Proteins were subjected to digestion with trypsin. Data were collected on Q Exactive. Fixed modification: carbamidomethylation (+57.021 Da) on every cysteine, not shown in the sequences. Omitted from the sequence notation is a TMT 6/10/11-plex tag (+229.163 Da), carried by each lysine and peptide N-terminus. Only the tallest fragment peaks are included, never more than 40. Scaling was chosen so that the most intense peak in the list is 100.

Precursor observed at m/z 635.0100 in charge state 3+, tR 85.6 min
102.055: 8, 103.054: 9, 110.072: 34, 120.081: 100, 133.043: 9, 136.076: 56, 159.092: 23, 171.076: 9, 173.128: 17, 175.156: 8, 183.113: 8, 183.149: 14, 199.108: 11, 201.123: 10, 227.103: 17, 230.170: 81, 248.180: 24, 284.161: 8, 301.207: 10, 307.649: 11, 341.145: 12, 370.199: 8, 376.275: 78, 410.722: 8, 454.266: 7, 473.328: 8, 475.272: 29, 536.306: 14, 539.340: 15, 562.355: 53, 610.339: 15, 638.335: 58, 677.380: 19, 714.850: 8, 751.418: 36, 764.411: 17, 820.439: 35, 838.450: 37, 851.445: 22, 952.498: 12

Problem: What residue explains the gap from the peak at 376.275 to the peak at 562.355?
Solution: Spacing 186.080 -> tryptophan (W), residue mass 186.079.

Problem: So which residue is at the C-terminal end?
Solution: K (lysine).

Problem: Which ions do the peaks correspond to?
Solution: 136.076 (imm Y); 159.092 (imm W); 173.128 (LS-28 internal); 183.113 (LS-18 internal); 201.123 (LS internal); 230.170 (intact tag); 301.207 (b1); 376.275 (y1); 475.272 (b3); 562.355 (y2); 610.339 (a4); 638.335 (b4); 677.380 (y3); 751.418 (b5); 764.411 (y4); 820.439 (b6-18); 838.450 (b6); 851.445 (y5); 952.498 (y6)

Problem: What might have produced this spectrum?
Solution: {"ASSYLSLTSSDWK": 0.99}

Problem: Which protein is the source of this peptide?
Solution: Ig-like domain-containing protein (A5PK72), residues 198 to 210; number of other genes with the same peptide: 7.